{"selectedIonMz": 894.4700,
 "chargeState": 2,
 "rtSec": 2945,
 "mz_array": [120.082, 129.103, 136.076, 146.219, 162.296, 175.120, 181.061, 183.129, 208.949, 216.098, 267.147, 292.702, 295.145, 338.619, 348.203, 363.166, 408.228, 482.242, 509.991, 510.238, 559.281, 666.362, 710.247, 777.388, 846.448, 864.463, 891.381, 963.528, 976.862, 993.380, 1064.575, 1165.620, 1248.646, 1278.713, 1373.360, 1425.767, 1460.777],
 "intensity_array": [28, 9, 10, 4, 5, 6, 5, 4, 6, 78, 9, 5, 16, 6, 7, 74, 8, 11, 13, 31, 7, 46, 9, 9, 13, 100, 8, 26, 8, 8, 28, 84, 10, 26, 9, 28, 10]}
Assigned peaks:
864.463  y8
1165.620  y11
216.098  b2
363.166  b3
666.362  y6
510.238  b4
120.082  imm(F)
1425.767  y13
1064.575  y10
963.528  y9
1278.713  y12
295.145  internal-FF
846.448  y8-H2O
482.242  a4
129.103  y1-H2O
408.228  internal-FFI
348.203  internal-PHL
Assignment: SQFFITTVPTPHLDGK (confidence 99%)
Mods: none | Formula: C83H126N20O24 | Calculated monoisotopic mass: 1786.9254 Da | Cleavages seen: 8 of 15 | Source protein: Peptidyl-prolyl cis-trans isomerase D (PPID, Q08752) | Protein positions: 130-145 | Taxon: Homo sapiens | Neutral mass: 1786.925 Da | Stretches of unproven order: S1-Q2, P9-T10, P11-K16

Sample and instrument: Material from Homo sapiens was analysed. Dissociation method: HCD.